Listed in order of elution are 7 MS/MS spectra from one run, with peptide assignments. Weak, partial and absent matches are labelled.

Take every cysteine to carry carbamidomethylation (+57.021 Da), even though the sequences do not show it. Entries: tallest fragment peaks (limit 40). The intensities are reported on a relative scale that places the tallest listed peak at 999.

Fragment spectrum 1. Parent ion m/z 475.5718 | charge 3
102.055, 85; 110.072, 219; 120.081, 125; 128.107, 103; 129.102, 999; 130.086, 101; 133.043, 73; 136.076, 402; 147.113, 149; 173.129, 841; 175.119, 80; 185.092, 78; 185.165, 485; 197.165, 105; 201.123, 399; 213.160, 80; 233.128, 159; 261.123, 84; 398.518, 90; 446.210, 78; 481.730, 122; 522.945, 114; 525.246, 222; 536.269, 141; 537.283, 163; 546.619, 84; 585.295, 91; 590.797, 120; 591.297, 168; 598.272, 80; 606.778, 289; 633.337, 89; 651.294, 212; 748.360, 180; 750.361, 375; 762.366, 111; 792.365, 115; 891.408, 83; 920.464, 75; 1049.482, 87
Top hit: IVYSAEESKENR (confidence 99%)
Share of listed intensity explained: 31%
Bond coverage: 7 of 11
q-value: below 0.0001
Fragment matches: [(102.055, "immonium E"), (136.076, "immonium Y"), (175.119, "y1"), (185.165, "a2"), (213.160, "b2"), (446.210, "y7^2"), (481.730, "y8^2"), (525.246, "y9^2"), (598.272, "y10-NH3^2"), (606.778, "y10^2"), (633.337, "y5"), (762.366, "y6"), (792.365, "b7"), (891.408, "y7"), (1049.482, "y9")]

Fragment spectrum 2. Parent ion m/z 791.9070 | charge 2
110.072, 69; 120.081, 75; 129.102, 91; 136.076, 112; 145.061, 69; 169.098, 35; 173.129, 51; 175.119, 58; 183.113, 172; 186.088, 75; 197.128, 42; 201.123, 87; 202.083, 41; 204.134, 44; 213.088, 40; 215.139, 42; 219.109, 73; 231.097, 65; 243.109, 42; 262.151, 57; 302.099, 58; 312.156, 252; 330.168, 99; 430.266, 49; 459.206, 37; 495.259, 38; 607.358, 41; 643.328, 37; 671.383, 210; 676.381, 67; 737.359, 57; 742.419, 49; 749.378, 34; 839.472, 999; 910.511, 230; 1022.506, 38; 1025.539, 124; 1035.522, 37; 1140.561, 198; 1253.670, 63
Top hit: VTEIDDAPAPAQLSR (confidence 99%)
Share of listed intensity explained: 70%
Bond coverage: 10 of 14
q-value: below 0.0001
Fragment matches: [(169.098, "internal AP"), (173.129, "a2"), (175.119, "y1"), (183.113, "b2-H2O"), (201.123, "b2"), (213.088, "internal TE-H2O"), (231.097, "internal TE"), (262.151, "y2"), (302.099, "internal DDA"), (312.156, "b3-H2O"), (330.168, "b3"), (459.206, "internal TEID"), (671.383, "y6"), (742.419, "y7"), (839.472, "y8"), (910.511, "y9"), (1025.539, "y10"), (1140.561, "y11")]

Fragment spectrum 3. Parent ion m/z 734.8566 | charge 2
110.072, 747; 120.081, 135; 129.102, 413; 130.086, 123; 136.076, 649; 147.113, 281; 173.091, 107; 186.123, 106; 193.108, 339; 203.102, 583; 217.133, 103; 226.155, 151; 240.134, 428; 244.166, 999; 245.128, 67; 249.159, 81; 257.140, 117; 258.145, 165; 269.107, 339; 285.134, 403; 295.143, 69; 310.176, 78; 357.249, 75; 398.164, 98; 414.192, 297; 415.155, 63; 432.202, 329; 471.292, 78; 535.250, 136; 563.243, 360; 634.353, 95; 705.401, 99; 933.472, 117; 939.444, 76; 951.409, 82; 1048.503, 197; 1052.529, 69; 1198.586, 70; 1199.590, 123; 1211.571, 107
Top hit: GSLYDNNAYNIPK (confidence 99%)
Share of listed intensity explained: 45%
Bond coverage: 9 of 12
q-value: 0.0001
Fragment matches: [(129.102, "y1-H2O"), (130.086, "y1-NH3"), (136.076, "immonium Y"), (147.113, "y1"), (226.155, "y2-H2O"), (240.134, "b3-H2O"), (244.166, "y2"), (258.145, "b3"), (357.249, "y3"), (415.155, "internal DNNA"), (471.292, "y4"), (634.353, "y5"), (705.401, "y6"), (933.472, "y8"), (1048.503, "y9"), (1211.571, "y10")]

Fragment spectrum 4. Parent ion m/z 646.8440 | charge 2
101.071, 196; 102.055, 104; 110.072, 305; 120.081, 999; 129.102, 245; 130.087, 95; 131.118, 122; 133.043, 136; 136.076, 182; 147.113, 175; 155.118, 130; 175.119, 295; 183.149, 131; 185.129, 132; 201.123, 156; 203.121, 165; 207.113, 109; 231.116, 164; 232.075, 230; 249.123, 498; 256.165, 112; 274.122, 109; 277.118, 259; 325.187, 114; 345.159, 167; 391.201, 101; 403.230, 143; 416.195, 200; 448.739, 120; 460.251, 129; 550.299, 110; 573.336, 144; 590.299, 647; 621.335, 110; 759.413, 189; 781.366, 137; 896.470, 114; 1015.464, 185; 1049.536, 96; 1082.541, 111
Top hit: LPGEHWLGLDR (confidence 99%)
Share of listed intensity explained: 31%
Bond coverage: 8 of 10
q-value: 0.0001
Fragment matches: [(102.055, "immonium E"), (110.072, "immonium H"), (175.119, "y1"), (183.149, "a2"), (403.230, "y3"), (448.739, "y7^2"), (460.251, "y4"), (573.336, "y5"), (590.299, "y10^2"), (759.413, "y6"), (896.470, "y7"), (1082.541, "y9")]

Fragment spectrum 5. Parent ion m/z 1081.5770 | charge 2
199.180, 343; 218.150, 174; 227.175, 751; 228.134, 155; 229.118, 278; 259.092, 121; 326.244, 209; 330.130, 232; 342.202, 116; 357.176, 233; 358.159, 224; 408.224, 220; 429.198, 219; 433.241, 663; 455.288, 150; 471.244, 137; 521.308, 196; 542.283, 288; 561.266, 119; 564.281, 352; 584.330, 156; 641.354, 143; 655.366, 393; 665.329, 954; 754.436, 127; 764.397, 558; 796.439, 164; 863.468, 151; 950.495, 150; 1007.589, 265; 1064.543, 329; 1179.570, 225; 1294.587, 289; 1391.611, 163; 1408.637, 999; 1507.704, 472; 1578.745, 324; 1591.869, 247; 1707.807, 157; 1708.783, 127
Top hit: LNEVDPTTGEVPLHIALSEK (confidence 60%)
Fragment matches: [(228.134, "b2"), (357.176, "b3"), (796.439, "y15^2"), (1007.589, "y9"), (1591.869, "y15")]

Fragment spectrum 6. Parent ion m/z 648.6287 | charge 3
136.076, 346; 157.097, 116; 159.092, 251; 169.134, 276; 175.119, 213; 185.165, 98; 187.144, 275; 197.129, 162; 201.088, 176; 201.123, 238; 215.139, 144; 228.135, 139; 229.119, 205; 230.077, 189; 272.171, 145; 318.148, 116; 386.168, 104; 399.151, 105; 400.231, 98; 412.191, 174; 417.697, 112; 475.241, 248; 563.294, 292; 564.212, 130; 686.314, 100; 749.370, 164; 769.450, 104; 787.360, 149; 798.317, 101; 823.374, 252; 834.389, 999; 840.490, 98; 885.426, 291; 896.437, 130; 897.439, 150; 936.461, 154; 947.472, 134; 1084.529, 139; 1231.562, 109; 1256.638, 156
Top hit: DNVGVPMGYDFWYQPR (confidence 99%)
Share of listed intensity explained: 29%
Bond coverage: 9 of 15
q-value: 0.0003
Fragment matches: [(136.076, "immonium Y"), (159.092, "immonium W"), (175.119, "y1"), (230.077, "b2"), (272.171, "y2"), (386.168, "b4"), (400.231, "y3"), (563.294, "y4"), (564.212, "internal PMGYD"), (749.370, "y5"), (896.437, "y6"), (1231.562, "y9")]

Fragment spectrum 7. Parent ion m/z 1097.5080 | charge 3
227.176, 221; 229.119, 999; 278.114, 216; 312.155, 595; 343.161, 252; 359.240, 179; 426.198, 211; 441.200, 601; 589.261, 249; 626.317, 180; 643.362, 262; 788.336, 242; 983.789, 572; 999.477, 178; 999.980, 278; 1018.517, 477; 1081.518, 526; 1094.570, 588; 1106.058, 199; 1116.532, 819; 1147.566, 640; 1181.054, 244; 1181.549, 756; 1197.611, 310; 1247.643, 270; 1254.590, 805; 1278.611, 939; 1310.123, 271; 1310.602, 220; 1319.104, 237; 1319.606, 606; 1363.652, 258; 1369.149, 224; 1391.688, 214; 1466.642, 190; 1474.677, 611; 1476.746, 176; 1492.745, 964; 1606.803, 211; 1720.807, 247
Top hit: DINPDVEFEAYNYDITLMENFNHFLAR (confidence 99%)
Share of listed intensity explained: 66%
Bond coverage: 14 of 26
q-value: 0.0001
Fragment matches: [(229.119, "b2"), (278.114, "internal YN"), (312.155, "internal PDV"), (343.161, "b3"), (359.240, "y3"), (426.198, "internal NPDV"), (441.200, "internal PDVE"), (643.362, "y5"), (999.477, "y16^2"), (999.980, "y16^2 M+1"), (1018.517, "y8"), (1116.532, "y18^2"), (1147.566, "y9"), (1181.054, "y19^2"), (1254.590, "y20^2"), (1278.611, "y10"), (1310.602, "y21-NH3^2"), (1319.104, "y21^2"), (1319.606, "y21^2 M+1"), (1391.688, "y11"), (1466.642, "b24^2"), (1474.677, "y24^2"), (1492.745, "y12")]

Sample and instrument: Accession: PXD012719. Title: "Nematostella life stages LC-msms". The sample was obtained from Nematostella vectensis. Digestion was done with trypsin. Fragmentation by HCD; spectra measured on Q Exactive.